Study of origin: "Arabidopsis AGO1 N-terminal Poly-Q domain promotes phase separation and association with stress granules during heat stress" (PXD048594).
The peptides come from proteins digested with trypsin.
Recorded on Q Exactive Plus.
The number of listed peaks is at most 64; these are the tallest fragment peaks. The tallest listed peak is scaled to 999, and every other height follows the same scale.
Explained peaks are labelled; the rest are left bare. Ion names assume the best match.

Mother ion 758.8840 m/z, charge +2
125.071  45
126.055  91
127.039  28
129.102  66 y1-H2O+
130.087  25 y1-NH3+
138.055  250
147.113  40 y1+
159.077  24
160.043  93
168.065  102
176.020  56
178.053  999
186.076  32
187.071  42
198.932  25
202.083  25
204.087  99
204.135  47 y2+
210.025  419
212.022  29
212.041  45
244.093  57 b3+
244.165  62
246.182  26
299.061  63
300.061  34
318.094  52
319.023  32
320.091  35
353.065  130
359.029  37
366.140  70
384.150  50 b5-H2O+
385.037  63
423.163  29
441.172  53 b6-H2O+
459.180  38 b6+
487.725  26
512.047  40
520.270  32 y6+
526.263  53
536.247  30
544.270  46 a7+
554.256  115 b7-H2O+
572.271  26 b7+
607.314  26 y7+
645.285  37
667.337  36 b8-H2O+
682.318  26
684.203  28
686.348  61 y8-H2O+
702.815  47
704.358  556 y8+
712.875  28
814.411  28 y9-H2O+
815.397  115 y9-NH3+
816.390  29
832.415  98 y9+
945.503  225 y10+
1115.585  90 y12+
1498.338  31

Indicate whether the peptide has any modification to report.
No, none.

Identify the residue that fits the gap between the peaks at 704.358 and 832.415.
The spacing comes out at 128.057. That corresponds to glutamine (Q), residue mass 128.059.

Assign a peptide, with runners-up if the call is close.
GGEGTGILQPSGSTAGK [firm, 99%]

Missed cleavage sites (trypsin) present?
No site was missed.

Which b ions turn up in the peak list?
b3, b6 and b7.

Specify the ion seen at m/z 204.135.
m/z 204.135: y2+, the last 2 residues (GK), charge 1+.